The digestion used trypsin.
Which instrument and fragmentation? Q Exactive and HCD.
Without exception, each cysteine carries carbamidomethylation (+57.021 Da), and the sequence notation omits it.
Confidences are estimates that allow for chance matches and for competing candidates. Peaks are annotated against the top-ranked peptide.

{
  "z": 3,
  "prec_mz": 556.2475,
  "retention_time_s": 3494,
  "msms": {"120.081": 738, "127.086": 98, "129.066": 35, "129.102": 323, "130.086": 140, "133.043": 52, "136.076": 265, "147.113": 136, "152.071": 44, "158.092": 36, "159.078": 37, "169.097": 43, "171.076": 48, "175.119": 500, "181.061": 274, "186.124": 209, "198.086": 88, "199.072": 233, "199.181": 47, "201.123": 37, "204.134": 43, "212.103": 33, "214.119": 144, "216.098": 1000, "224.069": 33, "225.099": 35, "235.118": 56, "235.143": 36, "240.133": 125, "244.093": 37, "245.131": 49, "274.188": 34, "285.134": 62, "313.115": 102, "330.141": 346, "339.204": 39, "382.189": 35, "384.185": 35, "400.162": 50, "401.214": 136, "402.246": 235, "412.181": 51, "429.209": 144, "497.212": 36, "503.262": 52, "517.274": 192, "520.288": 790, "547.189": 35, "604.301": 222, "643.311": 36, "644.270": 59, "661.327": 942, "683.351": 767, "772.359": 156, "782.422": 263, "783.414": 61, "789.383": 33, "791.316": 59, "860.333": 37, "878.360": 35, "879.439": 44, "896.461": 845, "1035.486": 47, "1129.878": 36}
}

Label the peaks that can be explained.
y1+ +R at 175.119, y2+ +V at 274.188, y3+ +Q at 402.246, y4+ +D at 517.274, y5+ +S at 604.301, y6+ +G at 661.327, y7+ +Q at 789.383, b2+ +FP at 245.131, b3+ +H at 382.189, b6+ +FDM[Oxidation] at 791.316, b7+ +S at 878.360, y1-NH3+ at 158.092, y6-H2O+ at 643.311, y7-NH3+ at 772.359, b7-H2O+ at 860.333, internal-HFD at 400.162, internal-PHFD at 497.212, F immonium at 120.081

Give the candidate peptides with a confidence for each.
FPHFDM[Oxidation]SQGSDQVR
Est. probability: 0.98

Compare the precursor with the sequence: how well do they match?
Expected m/z 556.2475; deviation +0.1 ppm.

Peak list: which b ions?
b2, b3, b6 and b7.

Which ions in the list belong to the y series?
y1, y2, y3, y4, y5, y6 and y7.

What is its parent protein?
Hemoglobin alpha, subunit D (HBAD, A0A674HCY7), residues 43 to 56.